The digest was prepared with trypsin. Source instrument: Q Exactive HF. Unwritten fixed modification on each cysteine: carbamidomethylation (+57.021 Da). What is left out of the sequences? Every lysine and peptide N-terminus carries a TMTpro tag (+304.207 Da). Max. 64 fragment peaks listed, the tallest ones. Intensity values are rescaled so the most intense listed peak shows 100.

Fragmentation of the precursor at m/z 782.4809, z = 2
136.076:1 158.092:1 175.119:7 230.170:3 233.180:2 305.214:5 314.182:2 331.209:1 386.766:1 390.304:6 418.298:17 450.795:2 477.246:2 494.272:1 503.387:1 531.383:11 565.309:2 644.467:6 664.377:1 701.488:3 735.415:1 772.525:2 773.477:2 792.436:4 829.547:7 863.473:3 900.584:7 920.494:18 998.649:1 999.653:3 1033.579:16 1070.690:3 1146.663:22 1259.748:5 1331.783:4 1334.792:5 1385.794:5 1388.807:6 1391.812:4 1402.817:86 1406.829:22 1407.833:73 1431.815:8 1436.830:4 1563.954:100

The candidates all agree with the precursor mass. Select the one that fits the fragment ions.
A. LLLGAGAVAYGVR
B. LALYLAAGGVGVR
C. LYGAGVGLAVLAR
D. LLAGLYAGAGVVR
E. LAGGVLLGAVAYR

Answer: A (LLLGAGAVAYGVR). b and y ions with a match: 20 for A, 4 for B, 3 for C, 7 for D and 3 for E.

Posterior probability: 99%
Assigned peaks: {"imm Y": 136.076, "y1-NH3": 158.092, "y1": 175.119, "intact tag": 305.214, "y3-NH3": 314.182, "y3": 331.209, "a1": 390.304, "b1": 418.298, "y4-NH3": 477.246, "y4": 494.272, "a2": 503.387, "b2": 531.383, "y5": 565.309, "b3": 644.467, "y6": 664.377, "b4": 701.488, "y7": 735.415, "b5": 772.525, "precursor-H2O(2+)": 773.477, "y8": 792.436, "b6": 829.547, "y9": 863.473, "b7": 900.584, "y10": 920.494, "b8": 999.653, "y11": 1033.579, "b9": 1070.690, "y12": 1146.663, "precursor": 1563.954}